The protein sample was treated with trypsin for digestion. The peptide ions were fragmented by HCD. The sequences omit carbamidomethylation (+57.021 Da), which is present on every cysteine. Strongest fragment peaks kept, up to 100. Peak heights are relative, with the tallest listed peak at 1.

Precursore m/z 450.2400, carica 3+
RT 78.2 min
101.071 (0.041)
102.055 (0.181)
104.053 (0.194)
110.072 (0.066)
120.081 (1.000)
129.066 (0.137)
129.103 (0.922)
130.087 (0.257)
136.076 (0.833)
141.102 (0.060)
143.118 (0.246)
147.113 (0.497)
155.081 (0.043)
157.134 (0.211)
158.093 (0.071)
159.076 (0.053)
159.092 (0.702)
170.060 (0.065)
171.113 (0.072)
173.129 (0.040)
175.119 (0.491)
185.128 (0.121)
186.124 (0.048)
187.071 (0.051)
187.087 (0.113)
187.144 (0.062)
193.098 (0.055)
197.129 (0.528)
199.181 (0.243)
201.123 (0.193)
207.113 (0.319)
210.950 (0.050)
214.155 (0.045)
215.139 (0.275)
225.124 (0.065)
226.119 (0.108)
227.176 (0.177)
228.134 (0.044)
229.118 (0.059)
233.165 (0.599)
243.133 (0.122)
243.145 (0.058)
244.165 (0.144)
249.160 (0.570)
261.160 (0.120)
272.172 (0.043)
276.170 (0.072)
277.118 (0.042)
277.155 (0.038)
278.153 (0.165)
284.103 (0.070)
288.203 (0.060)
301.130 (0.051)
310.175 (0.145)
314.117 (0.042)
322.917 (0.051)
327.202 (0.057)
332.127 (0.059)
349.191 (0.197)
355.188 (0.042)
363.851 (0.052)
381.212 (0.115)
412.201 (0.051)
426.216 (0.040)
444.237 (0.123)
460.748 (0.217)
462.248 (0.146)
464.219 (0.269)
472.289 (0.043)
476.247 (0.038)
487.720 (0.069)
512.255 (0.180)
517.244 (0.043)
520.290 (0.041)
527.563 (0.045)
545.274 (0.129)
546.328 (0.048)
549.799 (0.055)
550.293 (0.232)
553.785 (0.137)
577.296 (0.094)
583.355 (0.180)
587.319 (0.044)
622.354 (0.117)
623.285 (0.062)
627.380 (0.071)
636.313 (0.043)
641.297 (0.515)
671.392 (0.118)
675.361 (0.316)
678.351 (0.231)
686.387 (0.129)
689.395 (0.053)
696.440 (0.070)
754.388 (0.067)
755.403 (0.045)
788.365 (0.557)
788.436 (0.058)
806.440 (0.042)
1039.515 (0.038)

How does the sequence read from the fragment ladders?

A precursor at m/z 450.2400 with charge 3+ means a neutral mass of 1347.698 Da.

y fragments, read from the C-terminus, starting with one water and one proton (19.018):
y1 147.113: +128.095 = K
y2 278.153: +131.040 = M
y3 349.191: +71.038 = A
y4 464.219: +115.028 = D
y5 577.296: +113.077 = L/I
y6 678.351: +101.055 = T
y7 806.440: +128.089 = K
The gap from the last y ion to the whole peptide (MH+) is 542.27, which corresponds to a gap, left open

The steps fix <542.27>KTLDAMK, where a mass stands for residues that they leave open. Any L could be I.

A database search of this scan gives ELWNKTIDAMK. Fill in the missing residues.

Gap 542.27 -> ELWN (542.249)
The peptide's calculated mass is 1347.686 Da.

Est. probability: 90%
Interpreted peaks: 147.113 (y1) | 278.153 (y2) | 349.191 (y3) | 464.219 (y4) | 577.296 (y5) | 678.351 (y6) | 806.440 (y7) | 460.748 (y8(2+)) | 553.785 (y9(2+)) | 243.133 (b2) | 129.103 (y1-H2O) | 130.087 (y1-NH3) | 788.436 (y7-H2O) | 545.274 (y9-NH3(2+)) | 225.124 (b2-H2O) | 754.388 (b6-H2O) | 102.055 (a1) | 215.139 (a2) | 444.237 (parent-H2O(3+)) | 104.053 (imm(M)) | 159.092 (imm(W))